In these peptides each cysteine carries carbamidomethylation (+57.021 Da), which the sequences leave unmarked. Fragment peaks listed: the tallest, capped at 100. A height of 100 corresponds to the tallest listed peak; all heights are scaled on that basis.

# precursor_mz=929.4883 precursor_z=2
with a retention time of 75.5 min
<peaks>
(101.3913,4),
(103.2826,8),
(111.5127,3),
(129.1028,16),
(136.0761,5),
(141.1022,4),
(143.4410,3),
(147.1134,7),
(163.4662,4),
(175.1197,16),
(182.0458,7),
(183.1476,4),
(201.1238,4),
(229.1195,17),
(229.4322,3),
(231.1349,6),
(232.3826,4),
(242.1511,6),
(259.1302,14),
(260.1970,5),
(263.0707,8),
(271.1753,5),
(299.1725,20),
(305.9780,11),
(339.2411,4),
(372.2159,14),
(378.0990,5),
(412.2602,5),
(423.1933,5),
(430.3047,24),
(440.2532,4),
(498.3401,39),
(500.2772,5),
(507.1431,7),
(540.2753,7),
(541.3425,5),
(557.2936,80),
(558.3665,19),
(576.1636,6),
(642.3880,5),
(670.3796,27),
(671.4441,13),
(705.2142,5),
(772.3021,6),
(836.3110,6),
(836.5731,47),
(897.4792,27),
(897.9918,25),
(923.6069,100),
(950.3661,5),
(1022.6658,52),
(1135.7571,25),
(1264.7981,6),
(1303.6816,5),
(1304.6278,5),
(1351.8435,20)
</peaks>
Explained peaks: 175.1197: y1 | 498.3401: y4 | 836.5731: y7 | 923.6069: y8 | 1022.6658: y9 | 1135.7571: y10 | 1264.7981: y11 | 1351.8435: y12 | 263.0707: b2 | 378.0990: b3 | 507.1431: b4 | 836.3110: b7 | 271.1753: y2-NH3 | 576.1636: b5-H2O | 705.2142: b6-H2O | 772.3021: b7-CH4SO | 339.2411: internal PLK
Potential peptides:
#1 DM(+15.99)DESELVSPLKPIIR (99%)
PTMs: oxidation on M2; Calculated monoisotopic mass: 1856.9554 Da; Error: +3.6 ppm; Explained intensity: 45%; Bond coverage: 10 of 15; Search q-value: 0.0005; Taxon: Clostridioides difficile; Observed mass: 1856.962 Da; Order not fixed by the main ion series: D1-M2, P10-K12, P13-I15

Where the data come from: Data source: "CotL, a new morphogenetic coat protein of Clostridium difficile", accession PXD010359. Sample origin: Clostridioides difficile 630. Recorded for this sample: strain: 630; material: spores; extract: total spore proteins, urea 8 M. Cleaved with trypsin. Fragmentation by HCD; spectra measured on Q Exactive HF.